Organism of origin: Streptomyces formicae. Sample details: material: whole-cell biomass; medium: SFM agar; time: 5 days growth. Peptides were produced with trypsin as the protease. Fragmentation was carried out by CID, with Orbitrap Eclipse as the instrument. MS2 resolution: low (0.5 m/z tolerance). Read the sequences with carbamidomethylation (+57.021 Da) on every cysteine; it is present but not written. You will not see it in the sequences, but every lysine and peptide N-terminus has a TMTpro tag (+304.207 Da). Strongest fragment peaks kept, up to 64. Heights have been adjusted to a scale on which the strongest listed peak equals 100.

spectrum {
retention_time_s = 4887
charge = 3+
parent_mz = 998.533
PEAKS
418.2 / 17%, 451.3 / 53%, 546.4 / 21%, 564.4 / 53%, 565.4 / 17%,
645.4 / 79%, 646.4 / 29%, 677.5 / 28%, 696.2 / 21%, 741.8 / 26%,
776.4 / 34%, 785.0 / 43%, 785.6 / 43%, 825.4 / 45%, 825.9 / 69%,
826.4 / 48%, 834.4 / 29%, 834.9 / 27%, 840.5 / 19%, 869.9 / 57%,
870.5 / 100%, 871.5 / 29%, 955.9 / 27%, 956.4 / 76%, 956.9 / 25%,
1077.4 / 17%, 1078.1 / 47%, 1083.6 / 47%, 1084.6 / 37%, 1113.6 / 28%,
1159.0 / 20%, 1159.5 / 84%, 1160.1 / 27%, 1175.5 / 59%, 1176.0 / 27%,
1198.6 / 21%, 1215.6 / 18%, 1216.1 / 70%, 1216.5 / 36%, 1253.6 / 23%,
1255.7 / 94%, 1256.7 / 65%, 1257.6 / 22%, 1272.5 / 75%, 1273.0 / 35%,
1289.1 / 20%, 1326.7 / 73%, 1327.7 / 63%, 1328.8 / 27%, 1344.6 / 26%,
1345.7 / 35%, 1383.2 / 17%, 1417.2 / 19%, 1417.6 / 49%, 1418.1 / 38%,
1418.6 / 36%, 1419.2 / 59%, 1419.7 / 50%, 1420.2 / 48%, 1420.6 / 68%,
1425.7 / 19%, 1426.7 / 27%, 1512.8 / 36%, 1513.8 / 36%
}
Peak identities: 870.5 -> b14²⁺; 1255.7 -> y8; 1159.5 -> b19²⁺; 645.4 -> b4; 956.4 -> b16²⁺; 1272.5 -> b21²⁺; 1326.7 -> y9; 1216.1 -> b20²⁺; 825.9 -> y12²⁺; 1256.7 -> y8+i; 1327.7 -> y9+i; 1175.5 -> y18²⁺; 451.3 -> y1; 564.4 -> y2; 1083.6 -> y6; 785.0 -> b12²⁺; 1084.6 -> y6+i; 1513.8 -> y11+i; 1512.8 -> y11; 646.4 -> b4+i; 834.4 -> b13²⁺; 1113.6 -> b8; 677.5 -> y3; 1344.6 -> b10; 741.8 -> b11²⁺; 1253.6 -> y20²⁺; 1198.6 -> y7; 546.4 -> b3; 1289.1 -> y21²⁺; 1425.7 -> y10; 840.5 -> y4; 1077.4 -> b18²⁺; 565.4 -> y2+i; 418.2 -> b1
First choice: LAGVPEIEACHSVAGDENYILK (99%)
Modifications: only the fixed ones
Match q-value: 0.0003